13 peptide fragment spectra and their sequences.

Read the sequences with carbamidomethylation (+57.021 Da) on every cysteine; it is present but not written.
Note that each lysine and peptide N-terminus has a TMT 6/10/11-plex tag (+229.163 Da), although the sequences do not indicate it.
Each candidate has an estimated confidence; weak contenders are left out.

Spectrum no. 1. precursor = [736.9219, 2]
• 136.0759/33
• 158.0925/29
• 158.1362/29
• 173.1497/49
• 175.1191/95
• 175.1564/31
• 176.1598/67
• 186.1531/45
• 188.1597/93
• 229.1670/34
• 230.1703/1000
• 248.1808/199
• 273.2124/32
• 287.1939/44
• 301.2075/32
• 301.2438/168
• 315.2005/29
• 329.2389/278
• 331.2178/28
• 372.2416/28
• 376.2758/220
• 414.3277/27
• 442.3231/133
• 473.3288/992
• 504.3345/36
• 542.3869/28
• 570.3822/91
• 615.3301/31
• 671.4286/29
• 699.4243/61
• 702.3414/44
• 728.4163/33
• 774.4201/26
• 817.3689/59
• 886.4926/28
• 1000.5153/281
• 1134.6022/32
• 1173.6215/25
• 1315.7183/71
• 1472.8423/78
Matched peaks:
376.2758 y1+
473.3288 y2+
774.4201 y5+
329.2389 b1+
442.3231 b2+
570.3822 b3+
699.4243 b4+
1000.5153 b7+
301.2438 a1+
414.3277 a2+
542.3869 a3+
671.4286 a4+
1472.8423 p+
230.1703 whole tag
Top candidate: VLQEGEDPK [high, 99%]
Bond coverage: 6 of 8
Precursor neutral mass: 1471.829 Da

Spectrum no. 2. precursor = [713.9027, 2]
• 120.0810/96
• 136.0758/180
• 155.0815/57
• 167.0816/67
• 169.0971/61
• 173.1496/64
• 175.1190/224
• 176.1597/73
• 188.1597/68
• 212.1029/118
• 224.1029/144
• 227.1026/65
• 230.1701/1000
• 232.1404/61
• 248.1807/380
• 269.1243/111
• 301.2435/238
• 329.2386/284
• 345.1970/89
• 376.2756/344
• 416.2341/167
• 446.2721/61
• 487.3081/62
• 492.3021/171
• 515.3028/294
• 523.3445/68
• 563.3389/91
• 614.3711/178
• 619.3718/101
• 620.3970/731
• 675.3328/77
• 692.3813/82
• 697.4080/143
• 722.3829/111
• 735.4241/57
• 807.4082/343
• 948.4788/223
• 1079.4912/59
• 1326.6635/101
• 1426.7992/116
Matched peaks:
376.2756 y1+
523.3445 y2+
620.3970 y3+
735.4241 y4+
329.2386 b1+
492.3021 b2+
563.3389 b3+
692.3813 b4+
807.4082 b5+
301.2435 a1+
1426.7992 p+
120.0810 imm. F
136.0758 imm. Y
230.1701 whole tag
Top candidate: VYAEDPFK [high, 99%]
Bond coverage: 7 of 7
Precursor neutral mass: 1425.791 Da

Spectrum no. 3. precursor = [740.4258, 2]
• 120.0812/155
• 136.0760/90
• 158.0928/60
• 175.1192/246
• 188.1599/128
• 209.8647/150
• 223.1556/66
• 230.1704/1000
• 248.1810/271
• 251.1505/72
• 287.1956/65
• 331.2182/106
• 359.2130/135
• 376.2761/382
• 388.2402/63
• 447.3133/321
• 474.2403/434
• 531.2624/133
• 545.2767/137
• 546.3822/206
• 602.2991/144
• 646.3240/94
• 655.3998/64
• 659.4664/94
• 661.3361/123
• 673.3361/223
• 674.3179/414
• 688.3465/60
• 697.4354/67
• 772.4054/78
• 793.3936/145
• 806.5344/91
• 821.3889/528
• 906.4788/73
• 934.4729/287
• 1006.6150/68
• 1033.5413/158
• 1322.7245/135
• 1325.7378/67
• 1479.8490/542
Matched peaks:
376.2761 y1+
447.3133 y2+
546.3822 y3+
659.4664 y4+
806.5344 y5+
1006.6150 y7+
359.2130 b1+
474.2403 b2+
545.2767 b3+
674.3179 b4+
821.3889 b5+
934.4729 b6+
1033.5413 b7+
331.2182 a1+
646.3240 a4+
793.3936 a5+
906.4788 a6+
1479.8490 p+
120.0812 imm. F
230.1704 whole tag
Top candidate: EDAEFIVAK [high, 99%]
Bond coverage: 8 of 8
Precursor neutral mass: 1478.837 Da

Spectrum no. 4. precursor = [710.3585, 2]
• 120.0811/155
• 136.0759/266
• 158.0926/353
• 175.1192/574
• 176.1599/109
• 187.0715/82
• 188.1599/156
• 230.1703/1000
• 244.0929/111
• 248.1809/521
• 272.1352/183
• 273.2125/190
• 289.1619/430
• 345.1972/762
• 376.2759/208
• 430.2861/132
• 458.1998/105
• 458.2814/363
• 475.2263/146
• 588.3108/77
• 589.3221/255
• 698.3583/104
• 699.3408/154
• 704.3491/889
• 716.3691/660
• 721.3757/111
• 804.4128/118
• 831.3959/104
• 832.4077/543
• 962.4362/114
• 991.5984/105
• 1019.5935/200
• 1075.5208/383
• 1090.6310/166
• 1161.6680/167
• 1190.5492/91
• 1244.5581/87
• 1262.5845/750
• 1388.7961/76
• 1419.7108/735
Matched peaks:
175.1192 y1+
289.1619 y3+
475.2263 y5+
588.3108 y6+
716.3691 y7+
831.3959 y8+
962.4362 y9+
1075.5208 y10+
345.1972 b1+
458.2814 b2+
589.3221 b3+
704.3491 b4+
832.4077 b5+
158.0926 y1-NH3+
272.1352 y3-NH3+
458.1998 y5-NH3+
698.3583 y7-H2O+
699.3408 y7-NH3+
430.2861 a2+
804.4128 a5+
1419.7108 p+
187.0715 internal GE
244.0929 internal DQ
230.1703 whole tag
Top candidate: DLMDQIGEGGR [high, 99%]
Bond coverage: 8 of 10
Precursor neutral mass: 1418.702 Da

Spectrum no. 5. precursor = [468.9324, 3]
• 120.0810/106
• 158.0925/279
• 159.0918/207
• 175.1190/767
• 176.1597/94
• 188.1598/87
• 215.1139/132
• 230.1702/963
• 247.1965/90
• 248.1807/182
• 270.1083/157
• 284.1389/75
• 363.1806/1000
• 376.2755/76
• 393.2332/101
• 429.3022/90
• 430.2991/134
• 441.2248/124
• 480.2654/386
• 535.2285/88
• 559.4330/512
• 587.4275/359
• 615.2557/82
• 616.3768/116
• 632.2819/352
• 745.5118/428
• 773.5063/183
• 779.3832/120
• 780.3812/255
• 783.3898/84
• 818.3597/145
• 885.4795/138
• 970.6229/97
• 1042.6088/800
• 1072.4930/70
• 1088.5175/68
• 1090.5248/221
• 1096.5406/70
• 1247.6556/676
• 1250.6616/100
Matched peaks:
175.1190 y1+
363.1806 y3+
535.2285 y5+
632.2819 y6+
818.3597 y7+
587.4275 b1+
773.5063 b2+
1042.6088 b5+
158.0925 y1-NH3+
215.1139 y2-NH3+
615.2557 y6-NH3+
559.4330 a1+
745.5118 a2+
270.1083 internal PGD
284.1389 internal WP
159.0918 imm. W
230.1702 whole tag
Top candidate: KWPGDMGR [high, 99%]
Bond coverage: 5 of 7
Precursor neutral mass: 1403.775 Da

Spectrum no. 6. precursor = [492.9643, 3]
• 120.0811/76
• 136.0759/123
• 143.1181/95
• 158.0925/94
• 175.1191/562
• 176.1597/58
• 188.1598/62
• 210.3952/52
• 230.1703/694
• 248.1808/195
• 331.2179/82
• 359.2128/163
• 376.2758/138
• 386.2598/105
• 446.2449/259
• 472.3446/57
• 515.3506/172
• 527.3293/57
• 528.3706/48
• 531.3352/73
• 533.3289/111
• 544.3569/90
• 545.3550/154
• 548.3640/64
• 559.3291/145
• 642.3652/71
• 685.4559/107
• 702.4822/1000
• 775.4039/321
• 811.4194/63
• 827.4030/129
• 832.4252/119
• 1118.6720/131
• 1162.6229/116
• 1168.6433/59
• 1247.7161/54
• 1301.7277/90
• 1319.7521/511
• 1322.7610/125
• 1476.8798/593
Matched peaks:
175.1191 y1+
702.4822 y4+
1118.6720 y8+
359.2128 b1+
446.2449 b2+
559.3291 b3+
775.4039 b5+
832.4252 b6+
158.0925 y1-NH3+
515.3506 y2-NH3+
685.4559 y4-NH3+
642.3652 b4-H2O+
331.2179 a1+
531.3352 a3+
1476.8798 p+
528.3706 internal GIK
230.1703 whole tag
Top candidate: ESLTDGIKR [high, 99%]
Bond coverage: 6 of 8
Precursor neutral mass: 1475.871 Da

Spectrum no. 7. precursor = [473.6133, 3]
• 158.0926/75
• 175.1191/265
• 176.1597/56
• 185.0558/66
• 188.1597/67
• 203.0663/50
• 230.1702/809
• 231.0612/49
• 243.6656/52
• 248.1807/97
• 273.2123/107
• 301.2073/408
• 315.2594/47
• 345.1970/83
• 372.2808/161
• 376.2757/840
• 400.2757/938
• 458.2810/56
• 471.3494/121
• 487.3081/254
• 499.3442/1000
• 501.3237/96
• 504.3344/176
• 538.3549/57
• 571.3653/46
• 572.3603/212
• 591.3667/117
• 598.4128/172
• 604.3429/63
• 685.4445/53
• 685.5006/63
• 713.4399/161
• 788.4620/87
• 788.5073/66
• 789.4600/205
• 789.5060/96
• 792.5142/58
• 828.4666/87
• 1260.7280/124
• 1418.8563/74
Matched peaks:
376.2757 y1+
504.3344 y2+
591.3667 y3+
301.2073 b1+
400.2757 b2+
499.3442 b3+
598.4128 b4+
713.4399 b5+
828.4666 b6+
487.3081 y2-NH3+
273.2123 a1+
372.2808 a2+
471.3494 a3+
685.4445 a5+
185.0558 internal DS-H2O
203.0663 internal DS
231.0612 internal DD
230.1702 whole tag
Top candidate: AVVVDDSQK [high, 99%]
Bond coverage: 8 of 8
Precursor neutral mass: 1417.818 Da

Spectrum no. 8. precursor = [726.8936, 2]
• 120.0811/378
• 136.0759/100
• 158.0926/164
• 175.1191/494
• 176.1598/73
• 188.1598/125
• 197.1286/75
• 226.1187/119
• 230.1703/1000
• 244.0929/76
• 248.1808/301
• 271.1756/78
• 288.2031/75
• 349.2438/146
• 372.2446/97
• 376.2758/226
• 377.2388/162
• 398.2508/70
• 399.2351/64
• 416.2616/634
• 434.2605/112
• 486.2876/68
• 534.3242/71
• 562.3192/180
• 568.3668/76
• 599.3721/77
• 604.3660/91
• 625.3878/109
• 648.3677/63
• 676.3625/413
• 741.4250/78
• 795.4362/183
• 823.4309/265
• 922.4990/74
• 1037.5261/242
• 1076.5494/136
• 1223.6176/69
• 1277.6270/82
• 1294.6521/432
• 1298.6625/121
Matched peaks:
175.1191 y1+
288.2031 y2+
416.2616 y3+
1076.5494 y9+
377.2388 b1+
434.2605 b2+
562.3192 b3+
676.3625 b4+
823.4309 b5+
922.4990 b6+
1037.5261 b7+
158.0926 y1-NH3+
271.1756 y2-NH3+
398.2508 y3-H2O+
399.2351 y3-NH3+
349.2438 a1+
534.3242 a3+
648.3677 a4+
795.4362 a5+
244.0929 internal DQ
120.0811 imm. F
230.1703 whole tag
Top candidate: FGQNFVDQLR [high, 99%]
Bond coverage: 9 of 9
Precursor neutral mass: 1451.773 Da

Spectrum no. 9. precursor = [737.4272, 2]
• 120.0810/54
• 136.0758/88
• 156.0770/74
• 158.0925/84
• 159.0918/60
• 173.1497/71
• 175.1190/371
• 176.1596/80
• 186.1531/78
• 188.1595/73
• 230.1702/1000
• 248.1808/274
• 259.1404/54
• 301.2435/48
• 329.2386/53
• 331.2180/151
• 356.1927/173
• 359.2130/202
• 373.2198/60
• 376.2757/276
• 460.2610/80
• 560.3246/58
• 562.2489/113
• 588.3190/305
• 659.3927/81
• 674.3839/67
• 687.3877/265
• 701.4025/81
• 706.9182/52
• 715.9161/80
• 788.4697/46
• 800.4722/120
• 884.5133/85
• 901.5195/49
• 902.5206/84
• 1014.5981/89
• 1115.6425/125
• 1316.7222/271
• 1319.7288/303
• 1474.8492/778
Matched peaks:
175.1190 y1+
373.2198 y3+
674.3839 y6+
1115.6425 y10+
359.2130 b1+
460.2610 b2+
588.3190 b3+
687.3877 b4+
800.4722 b5+
901.5195 b6+
1014.5981 b7+
158.0925 y1-NH3+
259.1404 y2-NH3+
356.1927 y3-NH3+
331.2180 a1+
560.3246 a3+
659.3927 a4+
230.1702 whole tag
Top candidate: ETQVLTLSPTR [high, 99%]
Bond coverage: 9 of 10
Precursor neutral mass: 1472.840 Da

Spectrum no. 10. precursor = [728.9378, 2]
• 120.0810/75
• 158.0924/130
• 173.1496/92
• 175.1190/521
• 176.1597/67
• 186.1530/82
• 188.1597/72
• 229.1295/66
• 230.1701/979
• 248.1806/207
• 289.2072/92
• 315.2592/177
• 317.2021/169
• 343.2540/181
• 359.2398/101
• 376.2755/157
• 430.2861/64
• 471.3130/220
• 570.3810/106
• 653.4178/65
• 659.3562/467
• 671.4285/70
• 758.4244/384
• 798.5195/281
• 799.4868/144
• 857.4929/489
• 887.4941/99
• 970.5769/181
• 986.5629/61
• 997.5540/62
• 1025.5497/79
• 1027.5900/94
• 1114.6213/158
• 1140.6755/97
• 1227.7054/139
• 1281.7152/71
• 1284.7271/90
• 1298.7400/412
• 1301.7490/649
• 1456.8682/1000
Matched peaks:
175.1190 y1+
359.2398 y3+
887.4941 y8+
986.5629 y9+
1114.6213 y10+
343.2540 b1+
471.3130 b2+
570.3810 b3+
671.4285 b4+
799.4868 b5+
158.0924 y1-NH3+
653.4178 b4-H2O+
315.2592 a1+
1456.8682 p+
230.1701 whole tag
Top candidate: IQVTQIGEALR [high, 99%]
Bond coverage: 7 of 10
Precursor neutral mass: 1455.861 Da

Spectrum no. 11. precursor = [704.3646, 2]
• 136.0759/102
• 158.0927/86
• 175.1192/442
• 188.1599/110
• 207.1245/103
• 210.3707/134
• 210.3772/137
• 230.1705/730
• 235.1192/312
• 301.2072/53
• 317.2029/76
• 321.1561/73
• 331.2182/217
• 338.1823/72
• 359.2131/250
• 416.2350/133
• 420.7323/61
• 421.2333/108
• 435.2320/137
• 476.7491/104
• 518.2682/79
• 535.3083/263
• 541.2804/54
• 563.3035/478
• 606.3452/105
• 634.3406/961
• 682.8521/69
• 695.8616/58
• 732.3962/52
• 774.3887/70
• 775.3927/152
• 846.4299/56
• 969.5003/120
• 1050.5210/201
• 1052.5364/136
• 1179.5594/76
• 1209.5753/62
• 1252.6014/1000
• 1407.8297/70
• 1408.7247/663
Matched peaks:
175.1192 y1+
338.1823 y2+
774.3887 y6+
359.2131 b1+
416.2350 b2+
563.3035 b3+
634.3406 b4+
969.5003 b7+
158.0927 y1-NH3+
321.1561 y2-NH3+
1052.5364 b8-H2O+
331.2182 a1+
535.3083 a3+
606.3452 a4+
207.1245 internal PH-CO
235.1192 internal PH
136.0759 imm. Y
230.1705 whole tag
Top candidate: EGFAPHTTYR [high, 99%]
Bond coverage: 7 of 9
Precursor neutral mass: 1406.715 Da

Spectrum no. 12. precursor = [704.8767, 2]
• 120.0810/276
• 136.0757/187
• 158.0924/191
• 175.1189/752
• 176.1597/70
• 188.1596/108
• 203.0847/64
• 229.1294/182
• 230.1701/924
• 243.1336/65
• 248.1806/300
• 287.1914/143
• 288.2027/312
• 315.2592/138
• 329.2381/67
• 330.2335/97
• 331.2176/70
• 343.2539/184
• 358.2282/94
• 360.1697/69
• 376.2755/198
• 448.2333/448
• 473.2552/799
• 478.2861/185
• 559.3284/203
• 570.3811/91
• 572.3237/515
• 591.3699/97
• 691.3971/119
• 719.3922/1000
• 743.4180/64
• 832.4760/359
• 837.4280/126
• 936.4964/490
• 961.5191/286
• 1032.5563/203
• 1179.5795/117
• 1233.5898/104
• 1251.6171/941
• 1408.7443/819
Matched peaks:
175.1189 y1+
448.2333 y4+
837.4280 y7+
936.4964 y8+
287.1914 b1+
358.2282 b2+
473.2552 b3+
572.3237 b4+
719.3922 b5+
832.4760 b6+
961.5191 b7+
1032.5563 b8+
158.0924 y1-NH3+
229.1294 y2-NH3+
360.1697 y3-NH3+
330.2335 a2+
691.3971 a5+
1408.7443 p+
203.0847 internal AM
243.1336 internal IE
120.0810 imm. F
230.1701 whole tag
Top candidate: GADVFIEAMAR [high, 99%]
Bond coverage: 9 of 10
Precursor neutral mass: 1407.739 Da

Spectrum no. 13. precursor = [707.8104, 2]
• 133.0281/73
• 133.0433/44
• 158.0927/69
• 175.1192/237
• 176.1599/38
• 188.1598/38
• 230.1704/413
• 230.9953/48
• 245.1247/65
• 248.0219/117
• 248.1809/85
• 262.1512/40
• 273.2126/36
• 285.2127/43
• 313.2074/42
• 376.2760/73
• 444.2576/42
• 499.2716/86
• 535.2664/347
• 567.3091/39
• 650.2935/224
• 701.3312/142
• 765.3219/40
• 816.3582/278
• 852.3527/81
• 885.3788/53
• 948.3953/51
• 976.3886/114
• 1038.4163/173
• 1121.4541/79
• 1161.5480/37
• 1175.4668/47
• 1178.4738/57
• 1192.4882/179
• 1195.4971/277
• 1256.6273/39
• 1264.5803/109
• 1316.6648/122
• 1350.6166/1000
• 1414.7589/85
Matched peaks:
175.1192 y1+
262.1512 y2+
535.2664 y4+
852.3527 y7+
1038.4163 y9+
765.3219 b5+
158.0927 y1-NH3+
245.1247 y2-NH3+
499.2716 b3-CH4SO+
701.3312 b5-CH4SO+
816.3582 b6-CH4SO+
976.3886 b7-CH4SO+
133.0433 imm. C(cam)
230.1704 whole tag
Top candidate: M[Oxidation]GESDDCISR [high, 99%]
Bond coverage: 6 of 9
Precursor neutral mass: 1413.606 Da

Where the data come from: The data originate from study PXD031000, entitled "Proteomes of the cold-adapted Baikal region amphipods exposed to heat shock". Sample conditions: organism: Eulimnogammarus cyaneus; material: whole body; mixed conditions: heat shock (24.6 °C, 24 h), control 6 °C before and after exposition, pooled reference. Proteins were proteolysed with trypsin. MS instrument: Q Exactive. The peak lists were processed by MaxQuant, which moves fragments of known charge to their 1+ m/z.